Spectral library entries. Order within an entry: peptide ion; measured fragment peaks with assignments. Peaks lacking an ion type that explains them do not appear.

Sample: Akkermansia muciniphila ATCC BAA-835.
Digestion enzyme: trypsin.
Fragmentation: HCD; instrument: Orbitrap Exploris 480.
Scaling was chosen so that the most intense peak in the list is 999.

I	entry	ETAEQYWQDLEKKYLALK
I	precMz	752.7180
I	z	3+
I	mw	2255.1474
849.466;999 y13++
768.434;807 y12++ iso1
767.936;769 y12++
129.102;648 y1-H2O
904.986;616 y14-NH3++
1013.538;484 y16++
913.497;459 y14++
201.087;449 int. AE
978.515;442 y15++ iso1
102.055;394 a1
213.087;383 b2-H2O
978.017;327 y15++
147.113;312 y1
173.092;277 int. TA
284.124;267 b3-H2O
674.897;260 y11++
969.513;254 y15-NH3++
203.102;246 a2
413.167;245 b4-H2O
1220.716;219 y10
231.098;199 b2
329.144;196 int. AEQ
666.386;191 y11-NH3++
101.071;186 imm Q
159.091;183 imm W
331.234;179 y3
258.109;170 int. EQ
260.197;170 y2
969.015;168 y15-H2O++
136.075;159 imm Y
1348.783;148 y11
610.866;138 y10++
541.222;137 b5-H2O
735.482;133 y6
759.425;132 y12-NH3++
130.086;128 y1-NH3
Confidence in the match: probable, 90%

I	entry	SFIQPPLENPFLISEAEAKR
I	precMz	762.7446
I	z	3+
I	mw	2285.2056
905.991;999 y16++
235.107;284 b2
207.113;176 a2
790.407;123 y7
1260.692;118 y11
242.150;116 int. IQ
348.192;111 b3
857.465;108 y15++
903.489;90 y8
961.514;82 y17-NH3++
175.119;81 y1
120.081;67 imm F
101.071;65 imm Q
551.281;55 int. PPLEN
226.119;52 int. QP
1016.570;46 y9
961.019;41 y17-H2O++
848.465;40 y15-H2O++
1374.743;40 y12
574.333;36 y5
752.400;35 y13++
630.848;32 y11++
437.239;31 int. PPLE
476.249;31 b4
340.187;26 int. PLE
703.374;26 y6
Confidence in the match: confident, 99%